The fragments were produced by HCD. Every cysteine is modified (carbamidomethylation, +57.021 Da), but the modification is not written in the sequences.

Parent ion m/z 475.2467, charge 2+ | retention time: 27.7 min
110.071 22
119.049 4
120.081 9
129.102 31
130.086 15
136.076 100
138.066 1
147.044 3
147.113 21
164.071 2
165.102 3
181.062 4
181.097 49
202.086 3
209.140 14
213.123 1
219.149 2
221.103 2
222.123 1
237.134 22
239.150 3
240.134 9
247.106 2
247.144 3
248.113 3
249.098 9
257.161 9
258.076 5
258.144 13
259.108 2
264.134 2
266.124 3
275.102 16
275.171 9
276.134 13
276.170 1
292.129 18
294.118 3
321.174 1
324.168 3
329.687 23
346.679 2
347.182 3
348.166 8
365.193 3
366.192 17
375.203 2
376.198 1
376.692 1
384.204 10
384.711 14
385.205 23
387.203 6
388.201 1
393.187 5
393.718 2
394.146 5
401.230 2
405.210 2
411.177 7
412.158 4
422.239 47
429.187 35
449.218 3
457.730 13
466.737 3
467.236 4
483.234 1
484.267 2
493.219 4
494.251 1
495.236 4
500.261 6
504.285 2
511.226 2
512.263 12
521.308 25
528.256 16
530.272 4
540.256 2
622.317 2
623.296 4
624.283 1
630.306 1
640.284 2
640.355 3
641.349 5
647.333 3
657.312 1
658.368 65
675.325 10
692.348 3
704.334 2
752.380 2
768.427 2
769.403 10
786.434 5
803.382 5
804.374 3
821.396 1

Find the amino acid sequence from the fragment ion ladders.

In neutral form, the 2+ precursor at m/z 475.2467 has a mass of 948.479 Da.

y series (read from the C-terminus; start 19.018, water plus a proton):
y1 147.113: +128.095 = K
y2 275.171: +128.058 = Q
y3 422.239: +147.068 = F
y4 521.308: +99.069 = V
y5 658.368: +137.060 = H
Spacing between the final y ion and MH+: 291.12 = perhaps Q + Y (order unknown)

b series, N-terminal end first, starting from the mass of a proton (1.007):
b2 292.129: +291.122 = perhaps Q + Y (order unknown)
b3 429.187: +137.058 = H
b4 528.256: +99.069 = V
b5 675.325: +147.069 = F
b6 803.382: +128.057 = Q
What is left from the last b ion to MH+ less water: 128.09 = K

That gives [291.122]HVFQK; these steps do not settle the rest.

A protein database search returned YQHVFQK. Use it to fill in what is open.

The gap of 291.122 is YQ, calculated 291.122.
The whole peptide comes to 948.482 Da, against 948.479 measured.

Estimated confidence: confident, 99%
Annotation:
136.08,Y immonium
658.37,y5
422.24,y3
429.19,b3
129.10,y1-H2O
521.31,y4
385.21,y6-NH3^2
329.69,y5^2
237.13,internal-HV
110.07,H immonium
147.11,y1
292.13,b2
275.10,b2-NH3
528.26,b4
130.09,y1-NH3
209.14,internal-HV-CO
258.14,y2-NH3
276.13,internal-FQ
512.26,internal-QHVF
769.40,y6-NH3
384.20,internal-HVF
675.33,b5
120.08,F immonium
275.17,y2
257.16,y2-H2O
411.18,b3-H2O
500.26,a4
393.19,b6-H2O^2
803.38,b6
412.16,b3-NH3
647.33,a5
365.19,internal-QHV
266.12,internal-QH
466.74,precursor-NH3^2
247.14,internal-VF
375.20,internal-VFQ
393.72,y6^2
264.13,a2
405.21,y3-NH3
511.23,b4-NH3
219.15,internal-VF-CO
504.29,y4-NH3
321.17,y5-NH3^2
657.31,b5-H2O